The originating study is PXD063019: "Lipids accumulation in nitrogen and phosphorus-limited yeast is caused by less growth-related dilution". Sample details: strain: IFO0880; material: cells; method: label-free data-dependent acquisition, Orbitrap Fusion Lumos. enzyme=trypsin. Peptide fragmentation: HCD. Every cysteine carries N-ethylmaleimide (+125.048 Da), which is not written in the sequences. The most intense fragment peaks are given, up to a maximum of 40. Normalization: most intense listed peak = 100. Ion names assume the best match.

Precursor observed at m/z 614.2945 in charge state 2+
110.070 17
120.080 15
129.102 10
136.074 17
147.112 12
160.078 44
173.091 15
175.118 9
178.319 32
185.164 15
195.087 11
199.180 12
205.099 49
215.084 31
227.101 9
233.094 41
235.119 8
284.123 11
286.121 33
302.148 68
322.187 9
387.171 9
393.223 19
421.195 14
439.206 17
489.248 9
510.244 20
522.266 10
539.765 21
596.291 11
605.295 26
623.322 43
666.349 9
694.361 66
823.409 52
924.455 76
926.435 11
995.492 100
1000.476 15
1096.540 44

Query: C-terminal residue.
The residue is tryptophan (W).

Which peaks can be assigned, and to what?
205.10  y(1) +W
302.15  y(2) +P
439.21  y(3) +H
510.24  y(4) +A
623.32  y(5) +L
694.36  y(6) +A
823.41  y(7) +E
924.46  y(8) +T
995.49  y(9) +A
1096.54  y(10) +T
233.09  b(2) +MT
926.44  b(9)
421.20  y(3)-H2O
489.25  y(9)-H2O 2+
539.77  y(10)-H2O 2+
215.08  b(2)-H2O
286.12  b(3)-H2O
387.17  b(4)-H2O
605.30  precursor-H2O 2+
173.09  internal TA
235.12  internal HP
322.19  internal LAH
393.22  internal ALAH
110.07  imm. H

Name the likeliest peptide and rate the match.
MTATEALAHPW, 99%

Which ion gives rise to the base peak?
The peak at m/z 995.492 is the ion y(9), which here means the last 9 residues (ATEALAHPW), charge 1+.

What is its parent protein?
RHTO0S18e00298g1_1 (RHTO0S_18e00298g, A0A061BES9, Rhodotorula toruloides), residues 259 to 269; the same sequence is also encoded elsewhere (other genes: 2).